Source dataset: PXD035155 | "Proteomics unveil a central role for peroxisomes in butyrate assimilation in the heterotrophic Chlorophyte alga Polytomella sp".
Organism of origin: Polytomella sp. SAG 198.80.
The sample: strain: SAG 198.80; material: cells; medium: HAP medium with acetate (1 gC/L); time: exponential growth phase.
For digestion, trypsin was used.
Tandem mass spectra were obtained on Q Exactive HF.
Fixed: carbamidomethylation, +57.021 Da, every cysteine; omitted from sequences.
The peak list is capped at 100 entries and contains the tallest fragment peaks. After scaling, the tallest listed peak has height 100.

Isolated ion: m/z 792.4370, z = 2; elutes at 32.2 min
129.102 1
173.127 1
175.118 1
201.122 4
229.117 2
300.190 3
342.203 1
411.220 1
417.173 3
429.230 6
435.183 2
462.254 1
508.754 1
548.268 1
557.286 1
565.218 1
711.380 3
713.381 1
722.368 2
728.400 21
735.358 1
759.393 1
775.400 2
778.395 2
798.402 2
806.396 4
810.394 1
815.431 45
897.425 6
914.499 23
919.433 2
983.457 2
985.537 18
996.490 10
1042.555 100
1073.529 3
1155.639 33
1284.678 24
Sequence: SLVEIGAVSPSQLQR
Confidence: very strong
Alternatives: none
Molecular formula: C68H118N20O23
Calculated mass: 1582.8679 Da
Error: -5.3 ppm
Share of listed intensity explained: 85%
Backbone bonds with an ion: 9 of 14
Precursor neutral mass: 1582.859 Da
Residues whose order the peaks leave open: S1-L2, P10-Q14
Annotation: 173.127 [a2+] | 175.118 [y1+] | 201.122 [b2+] | 229.117 [VE internal] | 300.190 [b3+] | 342.203 [LVE internal] | 411.220 [b4-H2O+] | 429.230 [b4+] | 711.380 [y6-NH3+] | 728.400 [y6+] | 798.402 [y7-NH3+] | 815.431 [y7+] | 914.499 [y8+] | 985.537 [y9+] | 1042.555 [y10+] | 1155.639 [y11+] | 1284.678 [y12+]